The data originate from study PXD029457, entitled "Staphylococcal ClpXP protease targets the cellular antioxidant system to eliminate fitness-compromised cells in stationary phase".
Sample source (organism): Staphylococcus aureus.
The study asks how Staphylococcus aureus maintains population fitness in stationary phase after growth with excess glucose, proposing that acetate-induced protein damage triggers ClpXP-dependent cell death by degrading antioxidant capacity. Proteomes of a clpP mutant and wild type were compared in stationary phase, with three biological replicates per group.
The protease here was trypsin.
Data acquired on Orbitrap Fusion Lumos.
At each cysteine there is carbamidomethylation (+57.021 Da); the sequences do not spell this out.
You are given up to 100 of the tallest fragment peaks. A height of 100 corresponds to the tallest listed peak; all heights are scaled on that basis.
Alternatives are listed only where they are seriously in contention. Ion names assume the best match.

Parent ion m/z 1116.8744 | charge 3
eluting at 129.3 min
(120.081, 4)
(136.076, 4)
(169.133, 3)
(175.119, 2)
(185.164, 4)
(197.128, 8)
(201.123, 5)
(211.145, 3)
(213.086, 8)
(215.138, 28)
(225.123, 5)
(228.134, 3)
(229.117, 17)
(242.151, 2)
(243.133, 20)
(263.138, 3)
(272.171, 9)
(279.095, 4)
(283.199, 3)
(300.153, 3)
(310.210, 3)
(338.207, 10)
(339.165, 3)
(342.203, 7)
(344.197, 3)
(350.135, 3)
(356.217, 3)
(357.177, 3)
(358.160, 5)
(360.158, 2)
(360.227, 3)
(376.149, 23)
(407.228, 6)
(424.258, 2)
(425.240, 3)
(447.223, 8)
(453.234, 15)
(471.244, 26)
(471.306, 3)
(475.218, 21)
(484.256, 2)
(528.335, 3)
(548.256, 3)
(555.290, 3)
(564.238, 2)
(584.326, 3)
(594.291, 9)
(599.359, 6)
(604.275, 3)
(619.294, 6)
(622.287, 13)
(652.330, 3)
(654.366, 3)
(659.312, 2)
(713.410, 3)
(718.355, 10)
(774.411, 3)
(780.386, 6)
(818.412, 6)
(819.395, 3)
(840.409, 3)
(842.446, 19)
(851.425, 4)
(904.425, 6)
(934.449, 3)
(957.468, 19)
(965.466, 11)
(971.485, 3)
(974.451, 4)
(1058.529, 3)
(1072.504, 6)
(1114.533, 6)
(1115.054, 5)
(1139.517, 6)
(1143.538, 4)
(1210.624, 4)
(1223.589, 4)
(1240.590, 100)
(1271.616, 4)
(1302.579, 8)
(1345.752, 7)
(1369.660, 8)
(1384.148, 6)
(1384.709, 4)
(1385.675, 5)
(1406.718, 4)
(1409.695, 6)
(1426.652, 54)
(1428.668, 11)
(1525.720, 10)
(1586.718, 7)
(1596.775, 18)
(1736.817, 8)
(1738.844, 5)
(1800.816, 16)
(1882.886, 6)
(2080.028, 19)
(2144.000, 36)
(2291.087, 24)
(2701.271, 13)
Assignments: 175.119 (y1 +R); 272.171 (y2 +P); 471.306 (y4 +AK); 599.359 (y6 +GA); 713.410 (y7 +N); 842.446 (y8 +E); 957.468 (y9 +D); 1072.504 (y10 +D); 1143.538 (y11 +A); 1240.590 (y12 +P); 1426.652 (y14 +GE); 1525.720 (y15 +V); 1800.816 (y18 +GM[+15.9949]A); 974.451 (y19++ +F); 2144.000 (y21 +PV); 2291.087 (y22 +F); 243.133 (b2 +EI); 356.217 (b3 +L); 471.244 (b4 +D); 584.326 (b5 +L); 1058.529 (b9); 1736.817 (y18-CH4SO); 2701.271 (y26-CH4SO); 225.123 (b2-H2O); 338.207 (b3-H2O); 453.234 (b4-H2O); 215.138 (a2); 169.133 (internal-PV-CO); 197.128 (internal-PV); 201.123 (internal-LD-CO); 211.145 (internal-LP); 213.086 (internal-PD); 228.134 (internal-AVG); 229.117 (internal-LD); 263.138 (internal-YV); 279.095 (internal-DY); 342.203 (internal-ILD); 344.197 (internal-VFP); 357.177 (internal-AVGE); 376.149 (internal-PDY); 475.218 (internal-PDYV); 548.256 (internal-PVFGM[+15.9949]); 619.294 (internal-PVFGM[+15.9949]A); 622.287 (internal-PDYVF); 120.081 (F immonium); 136.076 (Y immonium)
What it could be:
- EILDLPDYVFPVFGM[+15.9949]AVGEPADDENGAAKPR [0.99]
PTMs: oxidation on M15
Theoretical neutral mass: 3347.6020 Da
Intensity explained: 68%
Backbone bonds with an ion: 20 of 30
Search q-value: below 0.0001
Protein match: NADPH-dependent oxidoreductase (nfrA, Q99WJ6)
Location: 147-177
Taxon: Staphylococcus aureus
Observed mass: 3347.601 Da
Order taken from the database: E1-I2, P6-V9, P11-V12, G14-A16, G18-E19, G26-A27, A28-K29